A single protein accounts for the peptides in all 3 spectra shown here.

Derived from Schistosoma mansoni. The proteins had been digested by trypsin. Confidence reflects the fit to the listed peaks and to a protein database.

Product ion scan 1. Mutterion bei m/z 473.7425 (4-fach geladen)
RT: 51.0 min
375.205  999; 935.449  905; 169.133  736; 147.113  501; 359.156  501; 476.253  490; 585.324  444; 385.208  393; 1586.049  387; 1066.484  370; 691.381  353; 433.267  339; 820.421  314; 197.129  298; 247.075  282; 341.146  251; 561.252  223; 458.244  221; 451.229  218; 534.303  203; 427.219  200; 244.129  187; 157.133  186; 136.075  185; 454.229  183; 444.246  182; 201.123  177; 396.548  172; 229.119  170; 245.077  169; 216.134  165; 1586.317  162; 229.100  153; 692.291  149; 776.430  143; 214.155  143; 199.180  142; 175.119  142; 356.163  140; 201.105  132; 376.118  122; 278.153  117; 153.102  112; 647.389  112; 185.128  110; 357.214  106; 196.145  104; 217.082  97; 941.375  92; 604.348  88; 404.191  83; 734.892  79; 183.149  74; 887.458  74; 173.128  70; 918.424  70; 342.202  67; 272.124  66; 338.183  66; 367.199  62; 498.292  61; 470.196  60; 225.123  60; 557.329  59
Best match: DKDLLQLMDESKTPMK
Conf.: 0.99
Matched peaks:
375.205  999 (y3); 935.449  905 (y8); 169.133  736 (unknown); 147.113  501 (y1); 359.156  501 (b3); 476.253  490 (y4); 585.324  444 (b5); 385.208  393 (unknown); 1586.049  387 (unknown); 1066.484  370 (y9); 691.381  353 (y6); 433.267  339 (unknown); 820.421  314 (y7); 197.129  298 (unknown); 247.075  282 (internal MD); 341.146  251 (b3-H2O); 561.252  223 (unknown); 458.244  221 (y4-H2O); 451.229  218 (unknown); 534.303  203 (unknown); 427.219  200 (unknown); 244.129  187 (b2); 157.133  186 (unknown); 136.075  185 (unknown); 454.229  183 (b4-H2O); 444.246  182 (unknown); 201.123  177 (internal DL-CO); 396.548  172 (unknown); 229.119  170 (internal DL); 245.077  169 (internal DE); 216.134  165 (a2); 1586.317  162 (unknown); 229.100  153 (internal PM); 692.291  149 (unknown); 776.430  143 (unknown); 214.155  143 (unknown); 199.180  142 (unknown); 175.119  142 (unknown); 356.163  140 (unknown); 201.105  132 (internal PM-CO); 376.118  122 (internal MDE); 278.153  117 (y2); 153.102  112 (unknown); 647.389  112 (unknown); 185.128  110 (unknown); 357.214  106 (internal KDL); 196.145  104 (unknown); 217.082  97 (internal ES); 941.375  92 (unknown); 604.348  88 (y5); 404.191  83 (unknown); 734.892  79 (unknown); 183.149  74 (unknown); 887.458  74 (unknown); 173.128  70 (unknown); 918.424  70 (y8-NH3); 342.202  67 (internal DLL); 272.124  66 (unknown); 338.183  66 (unknown); 367.199  62 (unknown); 498.292  61 (unknown); 470.196  60 (unknown); 225.123  60 (unknown); 557.329  59 (a5)

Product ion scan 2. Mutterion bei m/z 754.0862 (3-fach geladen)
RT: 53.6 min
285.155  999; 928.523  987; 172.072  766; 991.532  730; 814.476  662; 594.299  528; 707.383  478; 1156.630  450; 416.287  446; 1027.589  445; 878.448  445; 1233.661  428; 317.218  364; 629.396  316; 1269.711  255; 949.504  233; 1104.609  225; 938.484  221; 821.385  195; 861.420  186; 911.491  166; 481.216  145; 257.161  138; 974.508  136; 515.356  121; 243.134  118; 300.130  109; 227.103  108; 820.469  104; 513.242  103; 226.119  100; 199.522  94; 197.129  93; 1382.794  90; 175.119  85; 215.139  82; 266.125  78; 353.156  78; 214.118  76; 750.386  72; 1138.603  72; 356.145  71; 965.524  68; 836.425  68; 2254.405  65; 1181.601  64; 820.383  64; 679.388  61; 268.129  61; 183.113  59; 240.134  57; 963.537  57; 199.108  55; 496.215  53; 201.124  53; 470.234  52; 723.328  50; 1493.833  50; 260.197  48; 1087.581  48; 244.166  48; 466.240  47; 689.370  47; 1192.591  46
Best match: NGILTNHQIIEVNGQNVVGLK
Conf.: 0.99
Matched peaks:
285.155  999 (b3); 928.523  987 (y9); 172.072  766 (b2); 991.532  730 (b9); 814.476  662 (y8); 594.299  528 (unknown); 707.383  478 (unknown); 1156.630  450 (y11); 416.287  446 (y4); 1027.589  445 (y10); 878.448  445 (b8); 1233.661  428 (b11); 317.218  364 (y3); 629.396  316 (y6); 1269.711  255 (y12); 949.504  233 (unknown); 1104.609  225 (b10); 938.484  221 (unknown); 821.385  195 (unknown); 861.420  186 (b8-NH3); 911.491  166 (y9-NH3); 481.216  145 (internal TNHQ); 257.161  138 (a3); 974.508  136 (b9-NH3); 515.356  121 (y5); 243.134  118 (internal IE); 300.130  109 (internal NGQ); 227.103  108 (unknown); 820.469  104 (unknown); 513.242  103 (unknown); 226.119  100 (unknown); 199.522  94 (unknown); 197.129  93 (internal LT-H2O); 1382.794  90 (y13); 175.119  85 (unknown); 215.139  82 (internal LT); 266.125  78 (internal HQ); 353.156  78 (internal TNH); 214.118  76 (internal VN); 750.386  72 (b7); 1138.603  72 (unknown); 356.145  71 (unknown); 965.524  68 (unknown); 836.425  68 (unknown); 2254.405  65 (unknown); 1181.601  64 (unknown); 820.383  64 (unknown); 679.388  61 (unknown); 268.129  61 (b3-NH3); 183.113  59 (unknown); 240.134  57 (unknown); 963.537  57 (a9); 199.108  55 (unknown); 496.215  53 (unknown); 201.124  53 (unknown); 470.234  52 (unknown); 723.328  50 (unknown); 1493.833  50 (y14-NH3); 260.197  48 (y2); 1087.581  48 (b10-NH3); 244.166  48 (unknown); 466.240  47 (internal LTNH); 689.370  47 (unknown); 1192.591  46 (unknown)

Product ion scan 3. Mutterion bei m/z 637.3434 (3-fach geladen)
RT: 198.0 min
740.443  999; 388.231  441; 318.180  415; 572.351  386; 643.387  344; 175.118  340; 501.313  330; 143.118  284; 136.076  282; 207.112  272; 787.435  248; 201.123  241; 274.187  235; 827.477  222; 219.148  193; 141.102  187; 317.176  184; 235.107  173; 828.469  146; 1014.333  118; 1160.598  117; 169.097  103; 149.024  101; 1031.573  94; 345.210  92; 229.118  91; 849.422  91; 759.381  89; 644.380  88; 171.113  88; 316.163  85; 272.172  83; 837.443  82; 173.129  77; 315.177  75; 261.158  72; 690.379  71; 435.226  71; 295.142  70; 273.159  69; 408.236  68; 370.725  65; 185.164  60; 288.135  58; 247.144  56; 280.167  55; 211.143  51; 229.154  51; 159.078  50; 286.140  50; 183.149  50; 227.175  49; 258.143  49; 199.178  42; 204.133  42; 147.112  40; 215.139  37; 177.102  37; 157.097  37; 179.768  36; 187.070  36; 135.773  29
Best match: GIFVSFVEGFSPAALGGVR
Conf.: 0.99
Matched peaks:
740.443  999 (y8); 388.231  441 (y4); 318.180  415 (b3); 572.351  386 (y6); 643.387  344 (y7); 175.118  340 (y1); 501.313  330 (y5); 143.118  284 (a2); 136.076  282 (unknown); 207.112  272 (internal SF-CO); 787.435  248 (unknown); 201.123  241 (internal VE-CO); 274.187  235 (y2); 827.477  222 (y9); 219.148  193 (internal FV-CO); 141.102  187 (internal PA-CO); 317.176  184 (unknown); 235.107  173 (internal SF); 828.469  146 (unknown); 1014.333  118 (unknown); 1160.598  117 (y12); 169.097  103 (internal PA); 149.024  101 (unknown); 1031.573  94 (y11); 345.210  92 (unknown); 229.118  91 (internal VE); 849.422  91 (unknown); 759.381  89 (unknown); 644.380  88 (unknown); 171.113  88 (b2); 316.163  85 (unknown); 272.172  83 (unknown); 837.443  82 (unknown); 173.129  77 (unknown); 315.177  75 (unknown); 261.158  72 (internal IF); 690.379  71 (unknown); 435.226  71 (unknown); 295.142  70 (unknown); 273.159  69 (unknown); 408.236  68 (unknown); 370.725  65 (y8++); 185.164  60 (unknown); 288.135  58 (unknown); 247.144  56 (internal FV); 280.167  55 (unknown); 211.143  51 (unknown); 229.154  51 (unknown); 159.078  50 (unknown); 286.140  50 (internal VEG); 183.149  50 (unknown); 227.175  49 (unknown); 258.143  49 (unknown); 199.178  42 (unknown); 204.133  42 (unknown); 147.112  40 (unknown); 215.139  37 (unknown); 177.102  37 (unknown); 157.097  37 (internal GV); 179.768  36 (unknown); 187.070  36 (internal EG); 135.773  29 (unknown)

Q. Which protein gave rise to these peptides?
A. Putative syntenin (G4VM57).

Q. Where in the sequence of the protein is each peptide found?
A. GIFVSFVEGFSPAALGGVR (134-152), NGILTNHQIIEVNGQNVVGLK (229-249), DKDLLQLMDESKTPMK (250-265).

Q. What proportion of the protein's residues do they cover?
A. A total of 56 of 297 residues (19%).